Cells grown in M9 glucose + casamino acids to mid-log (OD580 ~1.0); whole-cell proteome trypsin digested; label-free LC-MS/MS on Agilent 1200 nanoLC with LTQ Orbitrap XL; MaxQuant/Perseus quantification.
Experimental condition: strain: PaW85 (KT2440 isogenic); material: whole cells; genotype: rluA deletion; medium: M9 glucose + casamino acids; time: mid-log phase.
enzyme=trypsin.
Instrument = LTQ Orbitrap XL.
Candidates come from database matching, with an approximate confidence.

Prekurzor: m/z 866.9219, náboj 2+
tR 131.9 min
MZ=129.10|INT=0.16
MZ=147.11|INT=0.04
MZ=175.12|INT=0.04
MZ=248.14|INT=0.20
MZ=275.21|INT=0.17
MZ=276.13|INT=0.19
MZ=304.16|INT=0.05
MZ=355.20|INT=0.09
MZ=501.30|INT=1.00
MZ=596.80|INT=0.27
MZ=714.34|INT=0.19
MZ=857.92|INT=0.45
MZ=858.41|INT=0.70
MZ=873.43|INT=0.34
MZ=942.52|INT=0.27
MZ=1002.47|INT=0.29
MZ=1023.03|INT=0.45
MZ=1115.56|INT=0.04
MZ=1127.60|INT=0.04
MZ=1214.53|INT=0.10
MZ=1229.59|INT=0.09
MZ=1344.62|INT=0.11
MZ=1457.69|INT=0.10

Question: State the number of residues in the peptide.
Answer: Length: 15 residues.

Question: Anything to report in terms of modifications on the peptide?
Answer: Nope.

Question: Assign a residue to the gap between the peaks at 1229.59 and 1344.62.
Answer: The residue mass of aspartate (D) is 115.03, which matches the gap of 115.03.

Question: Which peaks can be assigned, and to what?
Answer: 147.11 [y1+ +K], 275.21 [y2+ +K], 501.30 [y4+ +PE], 873.43 [y8+], 1002.47 [y9+ +E], 1115.56 [y10+ +L], 1229.59 [y11+ +N], 1344.62 [y12+ +D], 276.13 [b2+ +QF], 129.10 [y1-H2O+], 714.34 [b6-NH3+], 1214.53 [b11-H2O+], 248.14 [a2+], 857.92 [precursor-H2O++], 858.41 [precursor-NH3++], 355.20 [internal PEK]

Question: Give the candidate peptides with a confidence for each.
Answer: QFLDNLEGEADPEKK
How sure: confident, 99%

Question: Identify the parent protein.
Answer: GMP synthase [glutamine-hydrolyzing] (guaA, Q88P21), residues 293 to 307.

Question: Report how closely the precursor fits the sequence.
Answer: The mass error is -1.3 ppm, as the calculated m/z is 866.9230.